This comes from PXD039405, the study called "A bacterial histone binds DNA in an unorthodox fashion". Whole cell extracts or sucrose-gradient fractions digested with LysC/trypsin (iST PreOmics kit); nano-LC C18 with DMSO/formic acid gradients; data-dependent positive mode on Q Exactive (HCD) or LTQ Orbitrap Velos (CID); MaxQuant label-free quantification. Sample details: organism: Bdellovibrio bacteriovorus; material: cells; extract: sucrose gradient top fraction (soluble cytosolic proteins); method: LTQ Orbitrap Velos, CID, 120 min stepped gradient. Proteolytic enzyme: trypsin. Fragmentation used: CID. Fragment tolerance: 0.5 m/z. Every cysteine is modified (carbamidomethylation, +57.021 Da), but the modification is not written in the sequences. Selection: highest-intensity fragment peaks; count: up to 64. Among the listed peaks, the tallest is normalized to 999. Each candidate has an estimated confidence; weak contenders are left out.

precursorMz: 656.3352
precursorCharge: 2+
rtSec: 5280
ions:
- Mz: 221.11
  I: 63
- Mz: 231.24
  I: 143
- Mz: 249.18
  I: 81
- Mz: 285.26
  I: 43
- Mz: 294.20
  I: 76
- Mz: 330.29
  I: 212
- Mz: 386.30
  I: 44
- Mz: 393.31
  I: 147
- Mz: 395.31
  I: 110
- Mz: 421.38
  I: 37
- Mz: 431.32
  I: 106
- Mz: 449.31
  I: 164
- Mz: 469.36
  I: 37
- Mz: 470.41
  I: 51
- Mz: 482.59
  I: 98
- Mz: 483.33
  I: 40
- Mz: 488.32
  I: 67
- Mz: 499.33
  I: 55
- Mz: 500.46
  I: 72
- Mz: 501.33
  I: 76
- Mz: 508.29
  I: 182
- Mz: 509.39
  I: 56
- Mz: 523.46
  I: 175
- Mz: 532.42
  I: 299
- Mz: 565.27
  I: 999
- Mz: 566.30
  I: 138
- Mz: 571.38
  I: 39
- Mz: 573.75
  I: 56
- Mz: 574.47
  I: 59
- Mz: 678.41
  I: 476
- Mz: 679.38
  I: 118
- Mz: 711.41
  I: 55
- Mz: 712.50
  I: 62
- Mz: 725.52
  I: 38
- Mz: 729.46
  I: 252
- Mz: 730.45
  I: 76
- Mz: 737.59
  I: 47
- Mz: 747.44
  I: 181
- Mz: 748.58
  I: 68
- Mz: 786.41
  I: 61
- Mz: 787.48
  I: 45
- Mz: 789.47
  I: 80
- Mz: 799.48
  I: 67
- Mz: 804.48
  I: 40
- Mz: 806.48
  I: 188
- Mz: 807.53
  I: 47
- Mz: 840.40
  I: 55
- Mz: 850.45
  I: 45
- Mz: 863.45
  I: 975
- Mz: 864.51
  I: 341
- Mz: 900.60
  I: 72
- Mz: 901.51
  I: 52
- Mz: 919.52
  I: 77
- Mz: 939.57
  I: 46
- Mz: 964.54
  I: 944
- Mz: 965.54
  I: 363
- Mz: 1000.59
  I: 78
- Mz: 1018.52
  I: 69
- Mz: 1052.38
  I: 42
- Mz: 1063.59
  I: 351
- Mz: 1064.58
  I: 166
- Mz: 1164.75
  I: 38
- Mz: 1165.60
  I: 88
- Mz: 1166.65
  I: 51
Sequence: FTVTGQLGDVM[Oxidation]K - 99%
Chemical formula: C57H94N14O19S | Precursor mass error: +1.4 ppm | Bond coverage: 11 of 11 | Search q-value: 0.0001 | Protein match: Lon protease (lon, A0A161PEK6) | Stretches of unproven order: none
Peak labels: [(221.11, "a2"), (231.24, "b2-H2O"), (249.18, "b2"), (294.20, "y2"), (330.29, "b3-H2O"), (393.31, "y3"), (421.38, "a4"), (431.32, "b4-H2O"), (449.31, "b4"), (488.32, "b5-H2O"), (508.29, "y4"), (509.39, "y4 isotope"), (523.46, "y10-H2O 2+"), (532.42, "y10 2+"), (565.27, "y5"), (566.30, "y5 isotope"), (678.41, "y6"), (679.38, "y6 isotope"), (729.46, "b7-H2O"), (747.44, "b7"), (748.58, "b7 isotope"), (786.41, "b8-H2O"), (789.47, "y7-NH3"), (804.48, "b8"), (806.48, "y7"), (807.53, "y7 isotope"), (863.45, "y8"), (864.51, "y8 isotope"), (919.52, "b9"), (964.54, "y9"), (965.54, "y9 isotope"), (1000.59, "b10-H2O"), (1018.52, "b10"), (1063.59, "y10"), (1064.58, "y10 isotope"), (1164.75, "y11"), (1165.60, "b11"), (1166.65, "b11 isotope")]